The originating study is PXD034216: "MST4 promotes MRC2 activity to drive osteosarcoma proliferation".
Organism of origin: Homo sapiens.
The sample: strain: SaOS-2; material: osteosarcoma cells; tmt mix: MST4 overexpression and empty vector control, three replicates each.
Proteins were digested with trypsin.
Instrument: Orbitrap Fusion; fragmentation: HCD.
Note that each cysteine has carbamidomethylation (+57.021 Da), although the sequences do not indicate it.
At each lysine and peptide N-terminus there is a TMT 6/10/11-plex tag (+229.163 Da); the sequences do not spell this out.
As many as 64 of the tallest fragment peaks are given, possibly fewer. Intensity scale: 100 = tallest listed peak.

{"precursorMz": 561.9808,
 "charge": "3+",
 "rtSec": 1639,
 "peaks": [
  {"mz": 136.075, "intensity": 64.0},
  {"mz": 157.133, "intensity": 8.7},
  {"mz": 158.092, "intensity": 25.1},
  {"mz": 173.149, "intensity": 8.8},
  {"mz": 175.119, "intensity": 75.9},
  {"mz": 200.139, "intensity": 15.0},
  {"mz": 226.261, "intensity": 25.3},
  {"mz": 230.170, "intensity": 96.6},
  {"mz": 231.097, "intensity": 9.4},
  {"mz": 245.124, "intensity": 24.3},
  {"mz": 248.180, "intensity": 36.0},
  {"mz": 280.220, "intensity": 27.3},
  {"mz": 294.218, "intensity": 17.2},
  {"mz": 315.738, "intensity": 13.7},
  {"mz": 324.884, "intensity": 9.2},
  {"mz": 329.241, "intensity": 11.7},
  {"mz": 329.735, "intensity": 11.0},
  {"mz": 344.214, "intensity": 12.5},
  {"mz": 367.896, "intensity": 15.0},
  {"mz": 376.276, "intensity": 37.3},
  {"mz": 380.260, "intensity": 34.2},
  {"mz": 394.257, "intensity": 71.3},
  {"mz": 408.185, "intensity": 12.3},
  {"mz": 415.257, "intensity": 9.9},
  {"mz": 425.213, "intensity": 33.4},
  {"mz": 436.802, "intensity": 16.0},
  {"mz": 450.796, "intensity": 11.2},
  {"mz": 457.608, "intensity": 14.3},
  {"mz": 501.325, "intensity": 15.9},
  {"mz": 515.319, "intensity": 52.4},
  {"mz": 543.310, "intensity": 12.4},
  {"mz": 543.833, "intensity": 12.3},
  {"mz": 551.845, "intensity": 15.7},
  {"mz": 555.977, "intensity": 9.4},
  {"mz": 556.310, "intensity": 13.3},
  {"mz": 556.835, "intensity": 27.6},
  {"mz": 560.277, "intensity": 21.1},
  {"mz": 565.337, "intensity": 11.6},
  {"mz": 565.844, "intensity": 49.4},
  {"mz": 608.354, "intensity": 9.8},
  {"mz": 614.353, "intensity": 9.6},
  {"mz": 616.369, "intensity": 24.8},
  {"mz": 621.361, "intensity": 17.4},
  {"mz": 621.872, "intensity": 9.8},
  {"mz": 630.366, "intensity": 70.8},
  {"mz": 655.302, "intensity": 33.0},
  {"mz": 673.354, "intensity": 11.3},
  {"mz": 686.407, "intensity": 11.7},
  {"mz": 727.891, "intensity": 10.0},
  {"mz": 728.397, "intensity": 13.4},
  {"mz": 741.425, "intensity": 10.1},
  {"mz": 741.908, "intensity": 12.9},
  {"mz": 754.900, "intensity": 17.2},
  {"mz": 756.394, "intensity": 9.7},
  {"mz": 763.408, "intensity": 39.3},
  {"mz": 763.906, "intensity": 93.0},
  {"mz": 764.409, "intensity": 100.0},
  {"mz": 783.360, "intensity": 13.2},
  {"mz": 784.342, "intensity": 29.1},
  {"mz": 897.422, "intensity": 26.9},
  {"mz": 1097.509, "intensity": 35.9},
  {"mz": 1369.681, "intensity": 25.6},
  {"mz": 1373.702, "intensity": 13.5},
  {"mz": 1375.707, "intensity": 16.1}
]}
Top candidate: KAEIETEYSR
Estimated probability: 99%
Calculated mass: 1682.9245 Da
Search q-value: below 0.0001
Source protein: SLIT-ROBO Rho GTPase-activating protein 1 (SRGAP1, Q7Z6B7)
Location: 56-65
Organism: Homo sapiens
Precursor neutral mass: 1682.921 Da
Order not fixed by the main ion series: Y8-S9
Explained peaks: imm Y 136.075, y1-NH3 158.092, y1 175.119, intact tag 230.170, internal ET 231.097, y2-NH3 245.124, b1^2 294.218, b2^2 329.735, b3^2 394.257, y3-NH3 408.185, y3 425.213, b4^2 450.796, b5^2 515.319, parent-H2O^3 555.977, parent-NH3^3 556.310, b6-H2O^2 556.835, b6^2 565.844, b7-H2O^2 621.361, b7^2 630.366, y5 655.302, y6 784.342, y7 897.422, y9 1097.509